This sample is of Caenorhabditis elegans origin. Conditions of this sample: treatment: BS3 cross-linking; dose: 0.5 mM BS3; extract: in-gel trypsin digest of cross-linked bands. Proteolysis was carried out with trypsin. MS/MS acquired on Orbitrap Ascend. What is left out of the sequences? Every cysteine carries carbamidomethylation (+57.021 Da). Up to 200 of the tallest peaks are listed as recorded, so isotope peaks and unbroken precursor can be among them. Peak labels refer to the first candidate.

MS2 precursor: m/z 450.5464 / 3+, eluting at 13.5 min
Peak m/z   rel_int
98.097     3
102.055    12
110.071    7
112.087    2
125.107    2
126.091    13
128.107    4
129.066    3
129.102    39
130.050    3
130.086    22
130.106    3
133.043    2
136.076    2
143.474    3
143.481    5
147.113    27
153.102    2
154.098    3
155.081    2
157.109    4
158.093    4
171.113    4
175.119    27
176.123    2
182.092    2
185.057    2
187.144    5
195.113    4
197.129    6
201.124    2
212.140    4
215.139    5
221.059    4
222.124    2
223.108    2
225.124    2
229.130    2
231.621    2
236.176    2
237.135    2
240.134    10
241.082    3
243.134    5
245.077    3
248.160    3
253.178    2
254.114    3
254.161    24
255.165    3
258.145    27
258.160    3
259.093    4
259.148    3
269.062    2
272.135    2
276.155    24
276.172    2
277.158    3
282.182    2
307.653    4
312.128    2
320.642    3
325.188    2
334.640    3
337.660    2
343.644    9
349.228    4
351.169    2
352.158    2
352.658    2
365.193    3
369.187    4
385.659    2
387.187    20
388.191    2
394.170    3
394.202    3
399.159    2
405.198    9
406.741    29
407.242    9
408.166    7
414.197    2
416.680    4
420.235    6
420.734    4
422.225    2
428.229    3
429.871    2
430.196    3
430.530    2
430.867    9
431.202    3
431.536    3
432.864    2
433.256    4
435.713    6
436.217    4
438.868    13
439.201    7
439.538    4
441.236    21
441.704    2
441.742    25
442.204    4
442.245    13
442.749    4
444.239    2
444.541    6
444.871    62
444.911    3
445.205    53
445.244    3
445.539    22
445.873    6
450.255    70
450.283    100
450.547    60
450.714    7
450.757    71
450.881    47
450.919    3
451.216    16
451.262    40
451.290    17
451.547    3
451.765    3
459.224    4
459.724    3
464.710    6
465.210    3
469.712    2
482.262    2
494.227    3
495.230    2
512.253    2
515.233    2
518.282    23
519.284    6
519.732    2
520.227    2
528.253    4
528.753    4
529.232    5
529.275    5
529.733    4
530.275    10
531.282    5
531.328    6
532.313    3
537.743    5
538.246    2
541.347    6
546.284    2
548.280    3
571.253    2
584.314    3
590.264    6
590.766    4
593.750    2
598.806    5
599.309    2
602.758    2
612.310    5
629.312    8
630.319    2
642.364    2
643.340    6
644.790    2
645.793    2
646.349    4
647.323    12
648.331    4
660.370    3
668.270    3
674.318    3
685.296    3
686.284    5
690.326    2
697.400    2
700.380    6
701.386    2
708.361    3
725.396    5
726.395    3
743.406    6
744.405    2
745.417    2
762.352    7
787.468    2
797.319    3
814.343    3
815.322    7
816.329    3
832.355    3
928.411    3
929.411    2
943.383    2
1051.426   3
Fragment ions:
ion	m/z
y1	147.113
y2	276.155
y3	405.198
y4	518.282
y5	647.323
y6	762.352
y8	1051.426
y9++	590.264
b1	171.113
b5++	352.158
b6	832.355
b6++	416.680
b8++	537.743
y1-H2O	129.102
y1-NH3	130.086
y2-H2O	258.145
y3-H2O	387.187
y5-H2O	629.312
b2-NH3	282.182
b4-NH3	571.253
b5-H2O	685.296
b5-NH3	686.284
b5-NH3++	343.644
b6-H2O	814.343
b6-NH3	815.322
b6-NH3++	408.166
b7-NH3	928.411
b7-NH3++	464.710
b8-NH3++	529.232
b9-NH3++	593.750
prec-H2O+++	444.541
prec-NH3+++	444.871
prec+++	450.547
int(EL-CO)	215.139
int(EL-H2O)	225.124
int(EE-H2O)	241.082
int(EL)	243.134
int(DE)	245.077
int(EE)	259.093
imm E	102.055
imm C(cam)	133.043
y1-H2O 13C	130.106
y2-H2O 13C	259.148
y2 13C	277.158
b5++ 13C	352.658
y3-H2O 13C	388.191
prec-NH3+++ 13C	445.205
prec-NH3+++ 13C2	445.539
prec-NH3+++ 13C3	445.873
prec+++ 13C	450.881
prec+++ 13C2	451.216
prec+++ 13C3	451.547
b7-NH3++ 13C	465.210
y4 13C	519.284
b8-NH3++ 13C	529.733
b8++ 13C	538.246
y9++ 13C	590.766
y5-H2O 13C	630.319
y5 13C	648.331
b6-NH3 13C	816.329
b7-NH3 13C	929.411
Ranking:
  [+42.0106]-KKECDELEEK: high, 90%
Mods: acetylation on the N-terminus
Chemical formula: C55H92N14O23S
Theoretical neutral mass: 1348.6180 Da
Share of listed intensity explained: 43%
Bond coverage: 8 of 9
Source protein: Mitotic chromosome and X-chromosome-associated protein mix-1 (mix-1, Q09591)
Precursor neutral mass: 1348.617 Da